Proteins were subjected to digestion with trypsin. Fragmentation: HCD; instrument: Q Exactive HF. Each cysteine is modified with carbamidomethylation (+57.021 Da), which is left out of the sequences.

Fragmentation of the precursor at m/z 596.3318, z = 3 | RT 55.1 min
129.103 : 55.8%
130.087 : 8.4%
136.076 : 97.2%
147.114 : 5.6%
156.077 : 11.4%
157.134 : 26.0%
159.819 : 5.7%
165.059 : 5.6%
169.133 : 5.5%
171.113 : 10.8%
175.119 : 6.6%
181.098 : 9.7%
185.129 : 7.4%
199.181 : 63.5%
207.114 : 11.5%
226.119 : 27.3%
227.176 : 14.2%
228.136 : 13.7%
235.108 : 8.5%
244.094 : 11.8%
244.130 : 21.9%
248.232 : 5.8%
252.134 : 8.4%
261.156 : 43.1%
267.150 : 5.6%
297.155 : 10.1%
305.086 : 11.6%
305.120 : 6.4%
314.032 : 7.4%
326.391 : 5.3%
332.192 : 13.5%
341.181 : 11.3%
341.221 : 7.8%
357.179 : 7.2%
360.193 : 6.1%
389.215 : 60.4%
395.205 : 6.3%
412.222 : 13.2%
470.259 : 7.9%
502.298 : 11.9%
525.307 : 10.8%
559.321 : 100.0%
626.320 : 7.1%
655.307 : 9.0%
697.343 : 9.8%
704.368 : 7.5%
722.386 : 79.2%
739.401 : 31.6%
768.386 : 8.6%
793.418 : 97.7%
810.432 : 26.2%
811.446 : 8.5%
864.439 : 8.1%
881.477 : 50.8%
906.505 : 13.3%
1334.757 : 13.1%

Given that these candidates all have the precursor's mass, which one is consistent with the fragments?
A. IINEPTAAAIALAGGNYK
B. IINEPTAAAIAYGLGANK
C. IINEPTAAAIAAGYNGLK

Answer B: IINEPTAAAIAYGLGANK. b and y ions matched to peaks: 10 for A, 15 for B and 10 for C.

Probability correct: 99%
Explained peaks: 129.103 [y1-H2O]; 130.087 [y1-NH3]; 136.076 [imm. Y]; 147.114 [y1]; 157.134 [int. AI-CO]; 171.113 [int. GL]; 185.129 [int. AI]; 199.181 [a2]; 207.114 [int. AY-CO]; 227.176 [b2]; 228.136 [int. IN]; 235.108 [int. AY]; 244.094 [int. NE]; 244.130 [y2-NH3]; 261.156 [y2]; 332.192 [y3]; 341.181 [int. PTAA]; 341.221 [b3]; 357.179 [int. INE]; 389.215 [y4]; 412.222 [int. PTAAA]; 470.259 [b4]; 502.298 [y5]; 525.307 [int. PTAAAI]; 559.321 [y6]; 722.386 [y7]; 739.401 [b7]; 793.418 [y8]; 810.432 [b8]; 864.439 [b9-NH3]; 881.477 [b9]; 906.505 [y9]